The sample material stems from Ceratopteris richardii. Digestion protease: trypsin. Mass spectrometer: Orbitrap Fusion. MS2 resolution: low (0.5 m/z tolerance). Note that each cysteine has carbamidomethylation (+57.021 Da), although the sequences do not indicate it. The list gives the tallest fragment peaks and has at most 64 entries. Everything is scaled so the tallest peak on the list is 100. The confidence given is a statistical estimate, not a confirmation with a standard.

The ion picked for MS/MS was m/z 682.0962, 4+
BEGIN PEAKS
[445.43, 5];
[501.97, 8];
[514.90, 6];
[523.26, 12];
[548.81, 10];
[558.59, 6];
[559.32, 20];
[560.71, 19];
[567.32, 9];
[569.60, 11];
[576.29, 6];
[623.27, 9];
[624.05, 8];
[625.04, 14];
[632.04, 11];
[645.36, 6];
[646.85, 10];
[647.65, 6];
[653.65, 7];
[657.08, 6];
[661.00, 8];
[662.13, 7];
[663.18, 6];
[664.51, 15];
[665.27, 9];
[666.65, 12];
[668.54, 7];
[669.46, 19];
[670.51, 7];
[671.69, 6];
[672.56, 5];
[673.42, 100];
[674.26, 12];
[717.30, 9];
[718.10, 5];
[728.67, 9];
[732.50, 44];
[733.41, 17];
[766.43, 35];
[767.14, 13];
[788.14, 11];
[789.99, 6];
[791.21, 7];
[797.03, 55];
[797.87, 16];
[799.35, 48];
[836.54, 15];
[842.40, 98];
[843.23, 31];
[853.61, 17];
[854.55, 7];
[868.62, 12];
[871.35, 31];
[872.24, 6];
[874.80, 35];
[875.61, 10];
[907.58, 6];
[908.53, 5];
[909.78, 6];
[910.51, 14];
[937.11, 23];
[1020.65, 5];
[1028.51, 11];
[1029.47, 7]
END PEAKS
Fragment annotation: 559.32 y4, 1028.51 y8, 732.50 y13(2+), 797.03 y14(2+), 853.61 y15(2+), 569.60 y15(3+), 728.67 y19(3+), 766.43 y20(3+), 799.35 y21(3+), 842.40 y22(3+), 871.35 y23(3+), 907.58 b8, 1020.65 b9, 567.32 b10(2+), 632.04 b11(2+), 1029.47 y8 iso1
Proposed sequence: NSEVIHVQLLEGAGHLPQEDWPEK
Probability: 99%
Modifications: none
Precursor mass error: +1.8 ppm
Explained intensity: 41%
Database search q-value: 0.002
Source protein: AB hydrolase-1 domain-containing protein (KP509_31G023700, A0A8T2QWJ7)
Neutral mass: 2724.356 Da
Order taken from the database: H6-Q8, G12-L16, P17-D20, W21-K24